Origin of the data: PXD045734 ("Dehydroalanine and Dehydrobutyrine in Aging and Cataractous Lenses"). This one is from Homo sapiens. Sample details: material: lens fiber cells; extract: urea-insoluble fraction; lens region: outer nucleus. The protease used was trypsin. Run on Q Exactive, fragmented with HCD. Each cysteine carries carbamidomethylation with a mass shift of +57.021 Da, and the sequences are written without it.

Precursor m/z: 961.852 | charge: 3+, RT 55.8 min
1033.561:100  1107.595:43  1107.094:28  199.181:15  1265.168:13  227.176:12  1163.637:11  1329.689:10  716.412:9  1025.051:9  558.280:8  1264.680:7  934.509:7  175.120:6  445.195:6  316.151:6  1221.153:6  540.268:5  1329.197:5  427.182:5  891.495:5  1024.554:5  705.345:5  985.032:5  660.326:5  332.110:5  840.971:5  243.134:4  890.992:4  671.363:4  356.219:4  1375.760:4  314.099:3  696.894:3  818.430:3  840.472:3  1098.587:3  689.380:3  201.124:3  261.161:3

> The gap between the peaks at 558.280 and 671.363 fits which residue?
The spacing comes out at 113.083. That corresponds to leucine or isoleucine (L/I), residue mass 113.084.

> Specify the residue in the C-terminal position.
The residue is arginine (R).

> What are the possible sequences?
LLESDLFPTSTSLSPFYLRPPSFLR (0.99)

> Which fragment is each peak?
175.12 y1 +R
716.41 y6
696.89 y11 2+
840.47 y14 2+ +SLS
890.99 y15 2+ +T
934.51 y16 2+ +S
985.03 y17 2+ +T
1033.56 y18 2+ +P
1107.09 y19 2+ +F
1163.64 y20 2+ +L
1221.15 y21 2+ +D
1329.20 y23 2+ +ES
227.18 b2 +LL
356.22 b3 +E
558.28 b5 +SD
671.36 b6 +L
818.43 b7 +F
1375.76 y11-NH3
1024.55 y18-H2O 2+
1025.05 y18-NH3 2+
1098.59 y19-NH3 2+
540.27 b5-H2O
199.18 a2
201.12 int SL
243.13 int LE
261.16 int LF
314.10 int ESD-H2O
316.15 int SDL
332.11 int ESD
445.20 int LESD
840.97 y14 2+ M+1
891.50 y15 2+ M+1
1107.60 y19 2+ M+1
1329.69 y23 2+ M+1

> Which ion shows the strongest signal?
Ion: y18 2+. m/z: 1033.561. Corresponds to the last 18 residues (PTSTSLSPFYLRPPSFLR), charge 2+.

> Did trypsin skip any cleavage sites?
Missed sites: 0.